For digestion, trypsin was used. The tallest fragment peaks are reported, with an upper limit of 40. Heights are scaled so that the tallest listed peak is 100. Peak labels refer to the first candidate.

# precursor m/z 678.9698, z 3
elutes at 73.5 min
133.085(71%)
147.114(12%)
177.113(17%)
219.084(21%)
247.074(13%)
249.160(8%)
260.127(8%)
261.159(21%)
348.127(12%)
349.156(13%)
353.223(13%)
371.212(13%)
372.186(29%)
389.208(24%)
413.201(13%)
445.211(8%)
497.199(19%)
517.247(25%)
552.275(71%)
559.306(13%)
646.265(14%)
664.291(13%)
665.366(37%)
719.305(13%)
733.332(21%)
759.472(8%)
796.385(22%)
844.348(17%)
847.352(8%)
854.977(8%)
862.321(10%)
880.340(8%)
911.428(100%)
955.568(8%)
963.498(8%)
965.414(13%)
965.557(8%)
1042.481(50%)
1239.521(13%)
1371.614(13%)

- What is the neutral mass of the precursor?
  2033.888 Da, found by subtracting 1.00728 from the m/z and multiplying the difference by 3.

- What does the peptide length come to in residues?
  The peptide is 18 residues long.

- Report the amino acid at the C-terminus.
  Residue: lysine (K).

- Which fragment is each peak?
  - y1, 147.114
- int. MD, 247.074
- int. GTT, 260.127
- y3, 261.159
- y4-NH3, 372.186
- y4, 389.208
- y5, 552.275
- b6-H2O, 646.265
- y6, 665.366
- b8, 880.340
- y8, 911.428
- y17-H2O++, 965.414
- y9, 1042.481
- b11, 1239.521
- y12, 1371.614

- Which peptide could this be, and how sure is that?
  SGTTWMSEIMDMIYQGGK (near certain, 99%)